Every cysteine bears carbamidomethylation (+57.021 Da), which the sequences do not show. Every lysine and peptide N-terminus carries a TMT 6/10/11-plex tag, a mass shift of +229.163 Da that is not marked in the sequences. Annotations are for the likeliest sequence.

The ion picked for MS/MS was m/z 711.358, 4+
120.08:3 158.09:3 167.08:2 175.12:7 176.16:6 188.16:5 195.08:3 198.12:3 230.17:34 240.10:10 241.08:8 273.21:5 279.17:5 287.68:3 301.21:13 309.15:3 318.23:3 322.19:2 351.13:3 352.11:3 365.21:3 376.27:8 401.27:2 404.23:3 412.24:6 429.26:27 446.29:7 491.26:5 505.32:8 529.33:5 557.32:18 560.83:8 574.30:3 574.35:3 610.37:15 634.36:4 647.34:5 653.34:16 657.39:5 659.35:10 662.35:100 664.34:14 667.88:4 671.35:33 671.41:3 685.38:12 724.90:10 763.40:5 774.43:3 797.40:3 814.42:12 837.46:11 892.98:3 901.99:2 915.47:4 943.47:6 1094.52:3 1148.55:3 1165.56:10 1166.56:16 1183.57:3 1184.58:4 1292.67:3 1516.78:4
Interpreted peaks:
  230.17 intact tag
  273.21 a1
  301.21 b1
  376.27 y1
  401.27 a2
  412.24 b2-NH3
  429.26 b2
  505.32 y2
  529.33 a3
  557.32 b3
  560.83 y5^2
  610.37 y6^2
  634.36 y3
  657.39 a4
  667.88 y7^2
  685.38 b4
  724.90 y8^2
  763.40 y4
  774.43 y9^2
  797.40 b5-NH3
  814.42 b5
  837.46 y11-H3PO4^2
  915.47 a6
  943.47 b6
Possible sequences:
- AQQQEEQGS(+79.97)VNDVKEEEK: firm, 99%
Calculated monoisotopic mass: 2841.4002 Da; Matched intensity: 41%; Cleavages seen: 15 of 17; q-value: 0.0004; Source protein: Ribosomal biogenesis protein LAS1L (LAS1L, Q9Y4W2); Position in protein: 552-569; Species: Homo sapiens; Order not fixed by the main ion series: Q7-S9

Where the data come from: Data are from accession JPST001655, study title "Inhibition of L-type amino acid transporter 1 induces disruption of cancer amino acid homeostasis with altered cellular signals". The sample originates from Homo sapiens. Sample conditions: material: biliary tract cancer cells; strain: KKU-055; time: 30 min; extract: Fe(III)-IMAC phosphopeptide enrichment. Proteins were proteolysed with trypsin. The instrument was Q Exactive.